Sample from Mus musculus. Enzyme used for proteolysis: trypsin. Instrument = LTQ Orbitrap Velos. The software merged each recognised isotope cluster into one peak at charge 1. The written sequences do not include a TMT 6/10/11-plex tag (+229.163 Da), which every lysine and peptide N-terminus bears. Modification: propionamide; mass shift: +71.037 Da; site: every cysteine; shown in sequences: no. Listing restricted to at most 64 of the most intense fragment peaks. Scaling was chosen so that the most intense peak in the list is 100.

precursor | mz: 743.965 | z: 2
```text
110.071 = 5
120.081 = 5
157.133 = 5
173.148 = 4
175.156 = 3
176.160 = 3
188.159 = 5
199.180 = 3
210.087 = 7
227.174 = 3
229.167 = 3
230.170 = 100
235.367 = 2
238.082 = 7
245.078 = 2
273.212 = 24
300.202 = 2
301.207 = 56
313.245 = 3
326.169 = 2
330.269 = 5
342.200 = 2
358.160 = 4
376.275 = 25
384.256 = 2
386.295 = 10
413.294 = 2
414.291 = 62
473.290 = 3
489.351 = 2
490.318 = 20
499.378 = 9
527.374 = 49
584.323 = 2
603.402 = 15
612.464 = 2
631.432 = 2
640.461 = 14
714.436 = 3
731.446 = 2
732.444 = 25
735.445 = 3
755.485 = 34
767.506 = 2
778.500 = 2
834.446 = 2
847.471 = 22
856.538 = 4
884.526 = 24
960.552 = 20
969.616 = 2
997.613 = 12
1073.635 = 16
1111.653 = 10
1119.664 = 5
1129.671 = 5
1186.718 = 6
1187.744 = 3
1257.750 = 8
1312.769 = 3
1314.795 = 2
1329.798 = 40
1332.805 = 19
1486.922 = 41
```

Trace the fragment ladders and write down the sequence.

With m/z 743.965 and charge 2+, the precursor has a neutral mass of 1485.915 Da.

y ladder, starting at 19.018 for water plus a proton, read from the C-terminus:
y1 376.275: +357.257 = K(+229.16)
y2 490.318: +114.043 = N
y3 603.402: +113.084 = L/I
y4 732.444: +129.042 = E
y5 847.471: +115.027 = D
y6 960.552: +113.081 = L/I
y7 1073.635: +113.083 = L/I
y8 1186.718: +113.083 = L/I
How far from the last y ion to MH+? 300.20 = A with the terminal +229.16

b ladder (N-terminus first), start = proton (1.007):
b1 301.207: +300.200 = A with the terminal +229.16
b2 414.291: +113.084 = L/I
b3 527.374: +113.083 = L/I
b4 640.461: +113.087 = L/I
b5 755.485: +115.024 = D
b6 884.526: +129.041 = E
b7 997.613: +113.087 = L/I
b8 1111.653: +114.040 = N
From the final b ion to the full peptide (MH+, water subtracted): 357.26 = K(+229.16)

Result: ALLIDELNK, 1485.917 Da (calculated). The mass differences alone cannot distinguish L from I.

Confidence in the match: 99%
Annotation:
376.275 y1+
490.318 y2+
603.402 y3+
732.444 y4+
847.471 y5+
960.552 y6+
1073.635 y7+
1186.718 y8+
301.207 b1+
414.291 b2+
527.374 b3+
640.461 b4+
755.485 b5+
884.526 b6+
997.613 b7+
1111.653 b8+
473.290 y2-NH3+
714.436 y4-H2O+
273.212 a1+
386.295 a2+
499.378 a3+
612.464 a4+
856.538 a6+
969.616 a7+
735.445 prec-NH3++
1486.922 prec+
199.180 int(LL-CO)
227.174 int(LL)
245.078 int(DE)
342.200 int(LID)
358.160 int(IDE)
230.170 intact tag